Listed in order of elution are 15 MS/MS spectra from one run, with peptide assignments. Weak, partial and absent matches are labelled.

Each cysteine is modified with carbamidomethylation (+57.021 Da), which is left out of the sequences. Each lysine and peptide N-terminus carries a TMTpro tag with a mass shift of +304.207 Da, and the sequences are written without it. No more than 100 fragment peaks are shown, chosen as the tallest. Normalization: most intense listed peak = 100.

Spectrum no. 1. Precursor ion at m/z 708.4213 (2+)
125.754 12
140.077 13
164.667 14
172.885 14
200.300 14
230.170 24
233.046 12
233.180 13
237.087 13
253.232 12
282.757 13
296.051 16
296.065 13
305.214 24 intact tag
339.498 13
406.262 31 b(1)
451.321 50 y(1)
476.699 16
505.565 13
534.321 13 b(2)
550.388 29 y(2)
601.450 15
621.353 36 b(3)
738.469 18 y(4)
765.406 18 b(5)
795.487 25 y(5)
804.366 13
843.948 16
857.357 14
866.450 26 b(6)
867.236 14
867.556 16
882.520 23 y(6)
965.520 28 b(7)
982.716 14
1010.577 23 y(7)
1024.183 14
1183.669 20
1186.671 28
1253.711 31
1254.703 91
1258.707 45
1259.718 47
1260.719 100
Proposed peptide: TQSGSTVK
Probability correct: 0.99
Theoretical neutral mass: 1414.8277 Da | Precursor mass error: +0.3 ppm | Bonds covered: 7 of 7

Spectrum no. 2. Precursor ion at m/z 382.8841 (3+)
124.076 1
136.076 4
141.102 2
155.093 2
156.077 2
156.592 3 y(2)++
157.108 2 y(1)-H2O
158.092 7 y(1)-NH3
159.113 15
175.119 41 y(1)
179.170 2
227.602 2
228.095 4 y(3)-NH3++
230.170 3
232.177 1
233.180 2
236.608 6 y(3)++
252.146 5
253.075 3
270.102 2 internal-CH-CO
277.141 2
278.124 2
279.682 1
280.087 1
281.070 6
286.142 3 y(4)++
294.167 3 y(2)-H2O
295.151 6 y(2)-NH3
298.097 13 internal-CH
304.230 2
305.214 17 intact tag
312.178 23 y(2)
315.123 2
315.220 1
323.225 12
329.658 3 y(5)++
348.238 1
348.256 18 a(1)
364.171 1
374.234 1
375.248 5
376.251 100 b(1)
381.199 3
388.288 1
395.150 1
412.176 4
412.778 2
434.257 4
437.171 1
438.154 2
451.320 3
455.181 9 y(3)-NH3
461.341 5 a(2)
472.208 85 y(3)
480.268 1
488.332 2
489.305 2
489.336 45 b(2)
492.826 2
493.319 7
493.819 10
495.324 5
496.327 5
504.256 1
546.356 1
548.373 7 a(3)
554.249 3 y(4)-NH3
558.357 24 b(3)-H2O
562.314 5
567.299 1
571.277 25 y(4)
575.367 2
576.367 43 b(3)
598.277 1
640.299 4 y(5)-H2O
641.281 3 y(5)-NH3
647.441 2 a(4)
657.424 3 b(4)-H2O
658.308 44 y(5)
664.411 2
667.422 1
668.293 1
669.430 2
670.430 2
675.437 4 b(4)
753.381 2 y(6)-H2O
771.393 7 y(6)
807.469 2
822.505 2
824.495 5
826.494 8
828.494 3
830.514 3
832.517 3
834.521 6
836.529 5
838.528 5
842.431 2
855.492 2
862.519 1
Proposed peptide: ALSVCHR
Probability correct: 0.99
Theoretical neutral mass: 1145.6300 Da | Precursor mass error: +0.4 ppm | Bonds covered: 6 of 6

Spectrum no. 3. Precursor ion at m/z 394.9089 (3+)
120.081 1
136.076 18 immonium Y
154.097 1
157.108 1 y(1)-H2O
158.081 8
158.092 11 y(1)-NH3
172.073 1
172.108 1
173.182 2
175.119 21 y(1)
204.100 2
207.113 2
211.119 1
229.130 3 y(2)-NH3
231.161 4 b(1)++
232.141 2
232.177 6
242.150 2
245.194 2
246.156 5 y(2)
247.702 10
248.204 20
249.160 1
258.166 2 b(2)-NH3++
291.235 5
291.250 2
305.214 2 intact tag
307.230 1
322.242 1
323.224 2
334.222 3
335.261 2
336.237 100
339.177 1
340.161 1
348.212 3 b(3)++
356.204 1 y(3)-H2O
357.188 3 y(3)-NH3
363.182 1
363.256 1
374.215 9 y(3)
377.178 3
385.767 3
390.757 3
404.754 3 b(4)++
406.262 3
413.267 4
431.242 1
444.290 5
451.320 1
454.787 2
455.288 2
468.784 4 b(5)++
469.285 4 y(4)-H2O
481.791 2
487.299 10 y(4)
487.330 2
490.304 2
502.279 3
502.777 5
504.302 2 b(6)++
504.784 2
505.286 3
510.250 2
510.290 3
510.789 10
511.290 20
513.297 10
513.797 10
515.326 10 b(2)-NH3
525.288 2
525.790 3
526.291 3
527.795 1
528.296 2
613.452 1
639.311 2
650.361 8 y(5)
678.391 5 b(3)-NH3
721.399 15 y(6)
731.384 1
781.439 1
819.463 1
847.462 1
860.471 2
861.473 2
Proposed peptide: RAYLQAR picked at isotope +1
Probability correct: 0.99
Theoretical neutral mass: 1180.7001 Da | Bonds covered: 6 of 6

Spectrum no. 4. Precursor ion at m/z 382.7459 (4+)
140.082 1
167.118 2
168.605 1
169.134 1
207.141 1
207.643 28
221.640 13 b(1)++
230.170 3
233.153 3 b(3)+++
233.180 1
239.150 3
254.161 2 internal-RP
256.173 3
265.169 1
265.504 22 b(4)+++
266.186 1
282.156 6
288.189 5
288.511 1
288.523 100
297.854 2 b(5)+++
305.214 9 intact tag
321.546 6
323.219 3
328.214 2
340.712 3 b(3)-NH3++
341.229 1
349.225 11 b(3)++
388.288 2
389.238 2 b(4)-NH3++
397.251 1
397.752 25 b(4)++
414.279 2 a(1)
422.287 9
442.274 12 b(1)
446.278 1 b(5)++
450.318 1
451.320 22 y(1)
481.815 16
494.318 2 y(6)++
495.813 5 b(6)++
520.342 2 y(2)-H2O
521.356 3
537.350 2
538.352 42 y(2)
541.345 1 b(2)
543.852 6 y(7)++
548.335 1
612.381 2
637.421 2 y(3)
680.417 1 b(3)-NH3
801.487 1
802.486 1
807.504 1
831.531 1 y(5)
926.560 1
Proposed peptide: HVRPPVSK
Probability correct: 0.99
Theoretical neutral mass: 1526.9542 Da | Precursor mass error: +0.2 ppm | Bonds covered: 7 of 7

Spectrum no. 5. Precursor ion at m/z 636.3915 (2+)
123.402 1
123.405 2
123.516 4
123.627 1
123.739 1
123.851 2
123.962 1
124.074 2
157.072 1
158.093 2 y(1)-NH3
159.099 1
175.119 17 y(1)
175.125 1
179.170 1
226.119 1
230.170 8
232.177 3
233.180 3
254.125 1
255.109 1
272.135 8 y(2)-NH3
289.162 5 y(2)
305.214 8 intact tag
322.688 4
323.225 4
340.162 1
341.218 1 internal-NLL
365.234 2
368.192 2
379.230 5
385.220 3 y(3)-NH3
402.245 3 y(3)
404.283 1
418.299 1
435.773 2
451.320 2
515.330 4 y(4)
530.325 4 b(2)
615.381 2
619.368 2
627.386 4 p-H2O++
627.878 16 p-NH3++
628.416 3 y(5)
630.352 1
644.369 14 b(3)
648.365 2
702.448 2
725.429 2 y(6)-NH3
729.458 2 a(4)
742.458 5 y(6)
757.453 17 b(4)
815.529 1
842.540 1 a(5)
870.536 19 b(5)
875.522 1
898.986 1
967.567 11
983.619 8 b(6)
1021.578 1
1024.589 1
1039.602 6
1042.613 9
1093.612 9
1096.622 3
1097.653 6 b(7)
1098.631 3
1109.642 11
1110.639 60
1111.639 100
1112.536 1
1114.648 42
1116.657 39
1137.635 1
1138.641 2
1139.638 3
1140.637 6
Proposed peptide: PQNLLINR
Probability correct: 0.99
Theoretical neutral mass: 1270.7682 Da | Precursor mass error: +0.2 ppm | Bonds covered: 6 of 7

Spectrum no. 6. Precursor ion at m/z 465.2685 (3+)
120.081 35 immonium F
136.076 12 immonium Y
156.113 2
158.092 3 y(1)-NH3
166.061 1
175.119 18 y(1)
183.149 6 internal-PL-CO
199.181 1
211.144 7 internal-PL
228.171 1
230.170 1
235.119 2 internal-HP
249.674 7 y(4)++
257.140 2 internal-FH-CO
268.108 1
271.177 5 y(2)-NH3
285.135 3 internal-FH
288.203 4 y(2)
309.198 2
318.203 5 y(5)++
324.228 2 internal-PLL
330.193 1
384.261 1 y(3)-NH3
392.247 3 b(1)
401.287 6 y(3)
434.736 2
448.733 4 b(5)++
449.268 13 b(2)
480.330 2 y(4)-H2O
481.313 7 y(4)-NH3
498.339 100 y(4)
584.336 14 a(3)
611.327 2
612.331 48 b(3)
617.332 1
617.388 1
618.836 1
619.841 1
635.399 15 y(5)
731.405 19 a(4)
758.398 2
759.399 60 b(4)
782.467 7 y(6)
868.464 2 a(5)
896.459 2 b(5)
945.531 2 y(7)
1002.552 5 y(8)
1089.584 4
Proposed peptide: SGYFHPLLR
Probability correct: 0.99
Theoretical neutral mass: 1392.7839 Da | Precursor mass error: -0.1 ppm | Bonds covered: 8 of 8

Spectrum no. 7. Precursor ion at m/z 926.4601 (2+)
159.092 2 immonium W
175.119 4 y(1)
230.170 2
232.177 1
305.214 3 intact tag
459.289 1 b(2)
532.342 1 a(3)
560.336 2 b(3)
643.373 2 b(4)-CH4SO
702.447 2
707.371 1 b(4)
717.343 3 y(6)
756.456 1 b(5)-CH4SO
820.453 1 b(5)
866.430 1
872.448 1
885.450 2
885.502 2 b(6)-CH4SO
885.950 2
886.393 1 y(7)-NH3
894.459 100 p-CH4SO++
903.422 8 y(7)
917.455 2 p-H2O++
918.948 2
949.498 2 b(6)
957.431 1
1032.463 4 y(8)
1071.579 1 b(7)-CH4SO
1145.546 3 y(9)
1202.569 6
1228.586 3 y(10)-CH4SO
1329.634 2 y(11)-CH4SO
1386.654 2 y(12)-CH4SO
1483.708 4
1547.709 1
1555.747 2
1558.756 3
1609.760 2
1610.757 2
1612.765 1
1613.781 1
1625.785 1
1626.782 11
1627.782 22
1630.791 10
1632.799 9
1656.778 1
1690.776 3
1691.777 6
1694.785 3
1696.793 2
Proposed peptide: PGTM[Oxidation]IEWGNNWAR
Probability correct: 0.90
Theoretical neutral mass: 1850.9058 Da | Precursor mass error: -0.1 ppm | Bonds covered: 7 of 12

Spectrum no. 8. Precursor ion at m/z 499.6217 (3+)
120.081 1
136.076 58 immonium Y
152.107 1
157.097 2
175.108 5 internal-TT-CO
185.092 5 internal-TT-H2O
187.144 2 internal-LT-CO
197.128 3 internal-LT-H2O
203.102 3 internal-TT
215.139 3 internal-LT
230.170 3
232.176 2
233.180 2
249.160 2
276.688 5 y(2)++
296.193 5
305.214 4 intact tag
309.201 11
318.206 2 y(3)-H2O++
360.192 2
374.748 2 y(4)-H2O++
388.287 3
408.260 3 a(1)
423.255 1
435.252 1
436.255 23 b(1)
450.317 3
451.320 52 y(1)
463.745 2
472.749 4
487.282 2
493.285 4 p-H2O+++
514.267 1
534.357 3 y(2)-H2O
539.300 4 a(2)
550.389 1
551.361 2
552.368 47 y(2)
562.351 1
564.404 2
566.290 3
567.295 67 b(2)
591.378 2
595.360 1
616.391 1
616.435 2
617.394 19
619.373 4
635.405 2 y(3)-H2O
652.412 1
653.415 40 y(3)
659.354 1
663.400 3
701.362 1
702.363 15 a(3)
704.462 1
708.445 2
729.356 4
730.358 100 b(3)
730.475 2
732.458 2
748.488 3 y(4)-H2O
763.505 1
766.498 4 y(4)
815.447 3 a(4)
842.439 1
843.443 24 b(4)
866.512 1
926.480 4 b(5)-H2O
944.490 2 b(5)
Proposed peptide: MMYLTTK picked at isotope +1
Probability correct: 0.99
Theoretical neutral mass: 1494.8435 Da | Bonds covered: 6 of 6

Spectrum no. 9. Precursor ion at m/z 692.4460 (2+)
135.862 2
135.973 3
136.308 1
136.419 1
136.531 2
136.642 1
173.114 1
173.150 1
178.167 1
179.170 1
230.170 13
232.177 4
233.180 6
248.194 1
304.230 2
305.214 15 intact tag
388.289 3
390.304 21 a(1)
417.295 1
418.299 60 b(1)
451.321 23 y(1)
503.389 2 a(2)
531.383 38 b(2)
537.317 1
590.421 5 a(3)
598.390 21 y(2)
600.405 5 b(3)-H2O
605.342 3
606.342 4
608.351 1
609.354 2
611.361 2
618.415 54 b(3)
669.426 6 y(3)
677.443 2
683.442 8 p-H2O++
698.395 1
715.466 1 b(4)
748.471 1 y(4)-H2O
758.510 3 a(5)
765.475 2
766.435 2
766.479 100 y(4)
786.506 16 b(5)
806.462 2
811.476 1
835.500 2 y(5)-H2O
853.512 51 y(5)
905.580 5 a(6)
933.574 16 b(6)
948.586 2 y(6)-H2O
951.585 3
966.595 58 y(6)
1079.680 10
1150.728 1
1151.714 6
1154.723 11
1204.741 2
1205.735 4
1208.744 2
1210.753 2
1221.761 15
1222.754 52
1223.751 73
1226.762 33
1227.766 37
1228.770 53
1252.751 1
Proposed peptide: ILSPAFK
Probability correct: 0.99
Theoretical neutral mass: 1382.8783 Da | Precursor mass error: -0.6 ppm | Bonds covered: 6 of 6

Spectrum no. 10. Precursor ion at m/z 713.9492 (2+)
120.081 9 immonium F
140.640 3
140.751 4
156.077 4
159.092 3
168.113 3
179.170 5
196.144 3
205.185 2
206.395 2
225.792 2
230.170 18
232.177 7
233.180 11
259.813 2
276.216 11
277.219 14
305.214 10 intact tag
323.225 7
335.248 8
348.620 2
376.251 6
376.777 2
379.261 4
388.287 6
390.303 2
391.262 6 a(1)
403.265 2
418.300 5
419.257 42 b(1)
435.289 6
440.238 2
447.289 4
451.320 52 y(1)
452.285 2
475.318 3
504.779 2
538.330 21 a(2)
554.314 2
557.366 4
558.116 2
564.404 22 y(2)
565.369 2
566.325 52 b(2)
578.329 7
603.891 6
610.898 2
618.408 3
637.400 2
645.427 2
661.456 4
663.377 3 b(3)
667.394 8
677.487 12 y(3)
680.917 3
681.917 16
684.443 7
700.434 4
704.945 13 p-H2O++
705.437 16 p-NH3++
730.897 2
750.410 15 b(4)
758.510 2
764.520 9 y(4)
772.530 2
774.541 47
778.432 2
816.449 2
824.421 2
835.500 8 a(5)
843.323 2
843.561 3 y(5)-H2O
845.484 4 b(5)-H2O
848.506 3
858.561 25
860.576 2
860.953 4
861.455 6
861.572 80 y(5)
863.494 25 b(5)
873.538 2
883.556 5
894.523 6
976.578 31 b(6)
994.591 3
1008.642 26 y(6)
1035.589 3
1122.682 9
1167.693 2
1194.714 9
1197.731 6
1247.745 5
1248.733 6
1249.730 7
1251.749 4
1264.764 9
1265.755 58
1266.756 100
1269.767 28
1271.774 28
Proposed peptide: NFPSLIK
Probability correct: 0.99
Theoretical neutral mass: 1425.8841 Da | Precursor mass error: -0.2 ppm | Bonds covered: 6 of 6

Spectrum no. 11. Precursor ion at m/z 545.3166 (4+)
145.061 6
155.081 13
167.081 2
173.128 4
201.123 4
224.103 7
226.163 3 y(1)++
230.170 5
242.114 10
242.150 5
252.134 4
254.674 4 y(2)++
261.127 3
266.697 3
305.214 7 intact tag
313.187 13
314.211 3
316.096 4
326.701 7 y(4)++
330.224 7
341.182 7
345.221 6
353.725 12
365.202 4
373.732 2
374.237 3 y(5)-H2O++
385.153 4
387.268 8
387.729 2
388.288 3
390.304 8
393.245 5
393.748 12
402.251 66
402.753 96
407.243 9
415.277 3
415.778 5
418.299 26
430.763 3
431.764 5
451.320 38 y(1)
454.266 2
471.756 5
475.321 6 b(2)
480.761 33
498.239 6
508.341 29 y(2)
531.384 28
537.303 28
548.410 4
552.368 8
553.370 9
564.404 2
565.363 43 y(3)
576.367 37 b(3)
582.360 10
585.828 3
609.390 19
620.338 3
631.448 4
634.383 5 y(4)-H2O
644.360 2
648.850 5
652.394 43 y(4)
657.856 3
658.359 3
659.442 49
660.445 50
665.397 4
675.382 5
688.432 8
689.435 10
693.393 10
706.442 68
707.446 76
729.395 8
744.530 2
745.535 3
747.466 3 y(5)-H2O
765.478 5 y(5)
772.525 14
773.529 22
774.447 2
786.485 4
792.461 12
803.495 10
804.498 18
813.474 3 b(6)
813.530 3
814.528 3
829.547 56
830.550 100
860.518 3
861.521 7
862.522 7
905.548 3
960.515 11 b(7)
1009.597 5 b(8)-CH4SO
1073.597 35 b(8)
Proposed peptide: GLTPT[Dehydrated]GM[Oxidation]LPSGVLSGGK
Probability correct: 0.85
Runners-up: something else (confidence 0.15)
Theoretical neutral mass: 2177.2375 Da | Precursor mass error: -0.1 ppm | Bonds covered: 10 of 16

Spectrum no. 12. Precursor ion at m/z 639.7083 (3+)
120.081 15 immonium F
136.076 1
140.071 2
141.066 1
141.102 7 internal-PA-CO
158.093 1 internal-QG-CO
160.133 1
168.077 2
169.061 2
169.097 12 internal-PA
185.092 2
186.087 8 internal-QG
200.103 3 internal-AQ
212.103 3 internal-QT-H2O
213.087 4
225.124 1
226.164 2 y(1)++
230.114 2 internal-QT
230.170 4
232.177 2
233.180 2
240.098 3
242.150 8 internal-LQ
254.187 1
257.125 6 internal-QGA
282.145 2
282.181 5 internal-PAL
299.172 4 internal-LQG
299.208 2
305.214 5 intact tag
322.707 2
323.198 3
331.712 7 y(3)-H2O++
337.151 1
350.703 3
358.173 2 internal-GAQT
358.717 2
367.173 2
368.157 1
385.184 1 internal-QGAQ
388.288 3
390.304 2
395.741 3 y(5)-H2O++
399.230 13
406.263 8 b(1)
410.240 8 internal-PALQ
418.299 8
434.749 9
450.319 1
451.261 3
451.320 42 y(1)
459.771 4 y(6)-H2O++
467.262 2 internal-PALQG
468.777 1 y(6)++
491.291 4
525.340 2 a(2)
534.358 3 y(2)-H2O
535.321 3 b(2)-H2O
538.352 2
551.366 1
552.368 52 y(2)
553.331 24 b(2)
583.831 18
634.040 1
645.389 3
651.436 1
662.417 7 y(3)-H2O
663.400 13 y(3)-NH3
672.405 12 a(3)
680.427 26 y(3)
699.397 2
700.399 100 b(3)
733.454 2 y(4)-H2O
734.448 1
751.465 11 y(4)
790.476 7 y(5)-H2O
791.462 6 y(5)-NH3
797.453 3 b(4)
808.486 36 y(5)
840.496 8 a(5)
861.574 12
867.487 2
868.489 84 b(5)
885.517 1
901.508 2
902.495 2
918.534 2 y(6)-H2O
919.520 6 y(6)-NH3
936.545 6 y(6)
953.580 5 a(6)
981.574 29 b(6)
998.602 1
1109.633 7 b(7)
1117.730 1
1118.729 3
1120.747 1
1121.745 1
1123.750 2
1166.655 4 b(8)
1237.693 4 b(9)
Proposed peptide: TFFPALQGAQTK
Probability correct: 0.99
Theoretical neutral mass: 1916.1017 Da | Precursor mass error: +0.7 ppm | Bonds covered: 11 of 11

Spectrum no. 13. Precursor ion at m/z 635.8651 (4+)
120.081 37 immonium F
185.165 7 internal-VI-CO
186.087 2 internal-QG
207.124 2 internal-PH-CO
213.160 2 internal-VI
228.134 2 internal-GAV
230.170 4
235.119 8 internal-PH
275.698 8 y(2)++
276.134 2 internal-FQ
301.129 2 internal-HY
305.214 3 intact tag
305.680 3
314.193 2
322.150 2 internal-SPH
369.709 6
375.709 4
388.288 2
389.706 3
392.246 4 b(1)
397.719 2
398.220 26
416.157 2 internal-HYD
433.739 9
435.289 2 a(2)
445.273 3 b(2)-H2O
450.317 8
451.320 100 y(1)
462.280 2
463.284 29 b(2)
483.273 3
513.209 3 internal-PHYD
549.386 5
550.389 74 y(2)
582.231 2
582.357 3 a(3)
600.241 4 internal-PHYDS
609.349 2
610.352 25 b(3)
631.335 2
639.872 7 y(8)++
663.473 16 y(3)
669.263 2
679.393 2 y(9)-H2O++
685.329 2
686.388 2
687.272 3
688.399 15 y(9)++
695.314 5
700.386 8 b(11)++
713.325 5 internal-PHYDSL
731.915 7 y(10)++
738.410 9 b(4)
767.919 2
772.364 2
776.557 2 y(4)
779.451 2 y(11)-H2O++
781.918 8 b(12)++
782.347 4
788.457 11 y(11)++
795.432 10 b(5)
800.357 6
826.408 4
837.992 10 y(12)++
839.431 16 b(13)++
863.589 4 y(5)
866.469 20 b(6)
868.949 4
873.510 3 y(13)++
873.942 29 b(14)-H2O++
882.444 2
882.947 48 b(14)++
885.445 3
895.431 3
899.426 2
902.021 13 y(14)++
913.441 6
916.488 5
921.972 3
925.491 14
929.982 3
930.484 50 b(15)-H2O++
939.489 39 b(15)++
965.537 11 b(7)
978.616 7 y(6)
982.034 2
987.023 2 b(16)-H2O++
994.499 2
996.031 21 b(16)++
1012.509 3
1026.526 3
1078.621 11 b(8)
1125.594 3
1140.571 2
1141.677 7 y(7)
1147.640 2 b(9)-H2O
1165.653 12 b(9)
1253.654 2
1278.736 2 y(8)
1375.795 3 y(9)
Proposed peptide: SAFQGAVISPHYDSLLVK
Probability correct: 0.99
Theoretical neutral mass: 2539.4296 Da | Precursor mass error: +0.7 ppm | Bonds covered: 17 of 17

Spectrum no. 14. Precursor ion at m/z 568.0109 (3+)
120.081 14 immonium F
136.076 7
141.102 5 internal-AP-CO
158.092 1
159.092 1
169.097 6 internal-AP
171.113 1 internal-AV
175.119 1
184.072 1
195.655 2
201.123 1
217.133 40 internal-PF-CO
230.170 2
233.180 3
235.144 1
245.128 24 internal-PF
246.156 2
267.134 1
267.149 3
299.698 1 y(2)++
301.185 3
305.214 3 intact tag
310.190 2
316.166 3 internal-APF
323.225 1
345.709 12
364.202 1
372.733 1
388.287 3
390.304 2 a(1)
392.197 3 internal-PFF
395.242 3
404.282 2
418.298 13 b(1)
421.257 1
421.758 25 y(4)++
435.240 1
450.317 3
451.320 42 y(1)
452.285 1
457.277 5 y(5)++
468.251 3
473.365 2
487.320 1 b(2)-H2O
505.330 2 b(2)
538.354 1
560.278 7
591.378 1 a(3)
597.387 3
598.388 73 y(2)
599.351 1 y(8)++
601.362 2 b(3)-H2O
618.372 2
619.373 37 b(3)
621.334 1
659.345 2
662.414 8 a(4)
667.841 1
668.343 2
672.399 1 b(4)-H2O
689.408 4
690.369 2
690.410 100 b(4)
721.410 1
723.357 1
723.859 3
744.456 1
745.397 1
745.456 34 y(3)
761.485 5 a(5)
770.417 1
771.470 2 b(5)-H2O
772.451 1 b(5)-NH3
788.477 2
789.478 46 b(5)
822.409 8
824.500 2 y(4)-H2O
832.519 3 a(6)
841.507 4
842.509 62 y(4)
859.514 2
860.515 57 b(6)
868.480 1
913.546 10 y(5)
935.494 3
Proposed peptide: ISNAVAPFFK
Probability correct: 0.99
Theoretical neutral mass: 1701.0111 Da | Precursor mass error: -0.1 ppm | Bonds covered: 9 of 9

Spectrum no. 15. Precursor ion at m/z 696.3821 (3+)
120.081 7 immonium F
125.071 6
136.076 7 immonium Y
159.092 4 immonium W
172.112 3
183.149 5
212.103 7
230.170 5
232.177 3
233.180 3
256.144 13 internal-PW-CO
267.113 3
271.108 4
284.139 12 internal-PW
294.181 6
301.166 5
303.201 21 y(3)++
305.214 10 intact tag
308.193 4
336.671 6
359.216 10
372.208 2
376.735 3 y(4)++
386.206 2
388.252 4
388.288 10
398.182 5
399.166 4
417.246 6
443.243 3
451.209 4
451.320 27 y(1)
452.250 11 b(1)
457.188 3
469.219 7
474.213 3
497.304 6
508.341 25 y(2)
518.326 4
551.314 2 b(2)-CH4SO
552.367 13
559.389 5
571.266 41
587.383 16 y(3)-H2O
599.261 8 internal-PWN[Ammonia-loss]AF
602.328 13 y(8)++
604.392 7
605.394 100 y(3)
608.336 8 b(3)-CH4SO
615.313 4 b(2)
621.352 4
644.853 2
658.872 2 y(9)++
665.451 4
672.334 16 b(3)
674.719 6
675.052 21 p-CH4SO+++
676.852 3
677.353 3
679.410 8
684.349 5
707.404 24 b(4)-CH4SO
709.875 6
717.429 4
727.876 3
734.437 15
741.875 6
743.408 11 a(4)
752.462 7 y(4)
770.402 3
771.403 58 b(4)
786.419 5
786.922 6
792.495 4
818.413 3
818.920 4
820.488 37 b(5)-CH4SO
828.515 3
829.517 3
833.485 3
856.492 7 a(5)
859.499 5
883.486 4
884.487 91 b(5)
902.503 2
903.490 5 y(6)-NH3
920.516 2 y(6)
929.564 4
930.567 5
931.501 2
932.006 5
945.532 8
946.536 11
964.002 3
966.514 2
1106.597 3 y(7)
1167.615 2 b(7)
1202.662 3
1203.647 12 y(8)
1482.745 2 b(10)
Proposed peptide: M[Oxidation]YGVLPWN[Ammonia-loss]AFPGK
Probability correct: 0.75
Runners-up: something else (confidence 0.25)

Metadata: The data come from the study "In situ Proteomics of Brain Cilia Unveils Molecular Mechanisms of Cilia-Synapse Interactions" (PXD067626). Sample species: Mus musculus. Recorded for this sample: extract: streptavidin-enriched biotinylated proteins; fraction: fraction 11. Peptides were produced with trypsin as the protease. The fragmentation method was HCD.